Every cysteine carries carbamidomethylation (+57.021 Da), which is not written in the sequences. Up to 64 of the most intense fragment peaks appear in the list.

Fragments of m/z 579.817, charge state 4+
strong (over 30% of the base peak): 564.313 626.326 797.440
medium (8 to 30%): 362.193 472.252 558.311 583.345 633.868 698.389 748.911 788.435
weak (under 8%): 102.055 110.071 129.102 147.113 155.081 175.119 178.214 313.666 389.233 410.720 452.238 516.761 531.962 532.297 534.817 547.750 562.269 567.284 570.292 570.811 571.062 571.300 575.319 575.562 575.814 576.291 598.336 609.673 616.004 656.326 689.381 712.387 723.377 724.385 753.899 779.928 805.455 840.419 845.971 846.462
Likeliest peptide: LRSDPGPPTETPSQRPSPLKR
Reliability: 0.90
Alternative assignments: n/a
Modified residues: none; Elemental formula: C99H166N32O32; Calculated mass: 2315.2346 Da; Explained intensity: 87%; Backbone bonds with an ion: 9 of 20; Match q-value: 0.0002; Residues the ladder does not order: L1-D4, P5-G6, S13-K20
Ion assignments: 797.440 is y_14^2, 626.326 is b_6, 564.313 is y_15^3, 788.435 is y_14-H2O^2, 583.345 is y_10^2, 748.911 is y_13^2, 633.868 is y_11^2, 472.252 is b_4, 362.193 is b_7^2, 698.389 is y_12^2, 575.562 is parent-NH3^4, 313.666 is b_6^2, 175.119 is y_1, 575.814 is parent-NH3^4 13C, 575.319 is parent-H2O^4, 532.297 is y_14^3 13C, 598.336 is a_6, 845.971 is y_15^2, 846.462 is y_15^2 13C, 689.381 is y_12-H2O^2, 576.291 is b_11^2, 531.962 is y_14^3, 155.081 is int PG, 516.761 is b_10-H2O^2, 567.284 is b_11-H2O^2, 452.238 is b_9-H2O^2, 534.817 is y_9^2, 389.233 is y_10^3, 410.720 is b_8^2, 102.055 is immonium E, 723.377 is b_7

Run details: Experimental condition: run type: standard; material: synthetic tryptic peptide pool. Acquired on Orbitrap Fusion ETD with HCD. Material: synthetic peptides.